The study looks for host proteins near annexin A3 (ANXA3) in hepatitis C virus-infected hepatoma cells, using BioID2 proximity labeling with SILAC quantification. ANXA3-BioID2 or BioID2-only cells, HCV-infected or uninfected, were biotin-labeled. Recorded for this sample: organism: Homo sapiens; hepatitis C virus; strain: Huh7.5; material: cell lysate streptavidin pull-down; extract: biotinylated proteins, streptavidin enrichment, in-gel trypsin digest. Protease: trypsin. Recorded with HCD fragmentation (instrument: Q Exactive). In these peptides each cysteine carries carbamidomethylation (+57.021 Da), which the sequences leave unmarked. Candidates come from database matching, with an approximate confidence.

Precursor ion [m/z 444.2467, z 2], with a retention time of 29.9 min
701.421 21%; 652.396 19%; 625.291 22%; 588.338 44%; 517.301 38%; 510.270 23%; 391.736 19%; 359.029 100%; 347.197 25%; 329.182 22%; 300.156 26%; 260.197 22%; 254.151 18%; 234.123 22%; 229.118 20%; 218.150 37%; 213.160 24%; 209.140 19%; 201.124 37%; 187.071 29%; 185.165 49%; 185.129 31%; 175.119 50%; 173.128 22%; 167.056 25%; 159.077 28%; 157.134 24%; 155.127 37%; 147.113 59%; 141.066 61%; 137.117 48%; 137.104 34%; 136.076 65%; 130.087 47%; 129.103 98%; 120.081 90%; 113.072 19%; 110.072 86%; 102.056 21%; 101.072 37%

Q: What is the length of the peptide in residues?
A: Its length is 9 residues.

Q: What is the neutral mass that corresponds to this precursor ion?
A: The neutral mass is 886.479 Da, from (m/z − 1.00728) × 2.

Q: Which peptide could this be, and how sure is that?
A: ADLAAVEAK
P(correct): 99%
Next best: none in contention

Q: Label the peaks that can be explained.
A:
| m/z | ion |
|---|---|
| 102.056 | immonium E |
| 129.103 | y1-18 |
| 130.087 | y1-17 |
| 147.113 | y1 |
| 159.077 | a2 |
| 187.071 | b2 |
| 201.124 | y2-17 |
| 218.150 | y2 |
| 300.156 | b3 |
| 329.182 | y3-18 |
| 347.197 | y3 |
| 517.301 | y5 |
| 588.338 | y6 |
| 701.421 | y7 |